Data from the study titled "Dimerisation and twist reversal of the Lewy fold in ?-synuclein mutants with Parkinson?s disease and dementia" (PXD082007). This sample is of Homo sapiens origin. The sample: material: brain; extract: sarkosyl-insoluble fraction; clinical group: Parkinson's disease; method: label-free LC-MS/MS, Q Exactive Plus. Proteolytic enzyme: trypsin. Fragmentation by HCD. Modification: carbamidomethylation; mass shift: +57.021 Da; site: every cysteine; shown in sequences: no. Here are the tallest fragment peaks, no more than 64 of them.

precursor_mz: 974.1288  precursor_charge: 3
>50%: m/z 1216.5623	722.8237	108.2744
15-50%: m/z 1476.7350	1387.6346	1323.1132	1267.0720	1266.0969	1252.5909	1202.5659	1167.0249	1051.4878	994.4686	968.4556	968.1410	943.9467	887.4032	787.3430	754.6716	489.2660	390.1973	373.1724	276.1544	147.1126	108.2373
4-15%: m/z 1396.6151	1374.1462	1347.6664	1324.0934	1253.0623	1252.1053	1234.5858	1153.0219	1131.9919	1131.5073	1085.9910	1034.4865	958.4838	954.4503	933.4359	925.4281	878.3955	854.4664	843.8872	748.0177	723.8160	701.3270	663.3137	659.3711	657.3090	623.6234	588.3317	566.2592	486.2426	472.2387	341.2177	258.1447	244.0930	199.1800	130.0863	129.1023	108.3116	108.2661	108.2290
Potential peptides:
1) [Acetyl]-AGRSMQAARCPTDELSLTNCAVVNEK - confident
PTMs: acetylation on the N-terminus
Molecular formula: C117H198N38O43S3
Explained intensity: 67%
Species: Homo sapiens
Observed mass: 2919.365 Da
Stretches of unproven order: A1-R9, P11-D13
Fragment assignments:
y1-18	129.1023
y1-17	130.0863
y1	147.1126
internal NE	244.0930
y2-18	258.1447
y2	276.1544
y3-17	373.1724
y3	390.1973
y4-17	472.2387
b9^2+	486.2426
y4	489.2660
b10^2+	566.2592
y5	588.3317
y6	659.3711
b13^2+	722.8237
b14^2+	787.3430
b15^2+	843.8872
b16-18^2+	878.3955
b16^2+	887.4032
y8	933.4359
b17^2+	943.9467
b9-17	954.4503
parent-17^3+	968.4556
b18^2+	994.4686
y9	1034.4865
b19^2+	1051.4878
b10	1131.5073
b21^2+	1167.0249
b22^2+	1216.5623
b23^2+	1266.0969
b24^2+	1323.1132
b25^2+	1387.6346
y13	1476.7350